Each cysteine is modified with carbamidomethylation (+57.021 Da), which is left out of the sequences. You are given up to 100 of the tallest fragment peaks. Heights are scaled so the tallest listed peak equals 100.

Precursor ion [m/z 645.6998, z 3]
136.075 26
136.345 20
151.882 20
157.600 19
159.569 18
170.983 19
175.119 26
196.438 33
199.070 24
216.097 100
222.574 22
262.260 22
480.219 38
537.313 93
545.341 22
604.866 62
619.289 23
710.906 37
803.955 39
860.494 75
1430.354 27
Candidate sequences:
- SQLSVPDWRAPLPLSLR	90%
Mods: none; Calculated monoisotopic mass: 1934.0738 Da; Mass error: +2.0 ppm; Share of listed intensity explained: 47%; Bond coverage: 5 of 16; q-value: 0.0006; Source protein: Myosin-10-like (myh14, A0A671X9Y8); Species: Sparus aurata; Precursor neutral mass: 1934.078 Da; Residues the ladder does not order: S1-Q2, S4-V5, P6-D7, W8-L16
Fragment assignments:
175.119  y1
604.866  y10^2
710.906  y12^2
803.955  y14^2
860.494  y15^2
216.097  b2
199.070  b2-NH3

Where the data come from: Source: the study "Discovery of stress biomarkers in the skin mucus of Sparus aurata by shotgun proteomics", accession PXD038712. organism=Sparus aurata. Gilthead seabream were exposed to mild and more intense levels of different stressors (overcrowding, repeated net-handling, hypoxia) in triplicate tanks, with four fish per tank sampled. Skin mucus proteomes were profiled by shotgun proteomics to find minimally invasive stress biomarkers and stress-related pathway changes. Sample details: material: skin mucus; treatment: hypoxia. Enzyme: trypsin. MS/MS acquired on Q Exactive.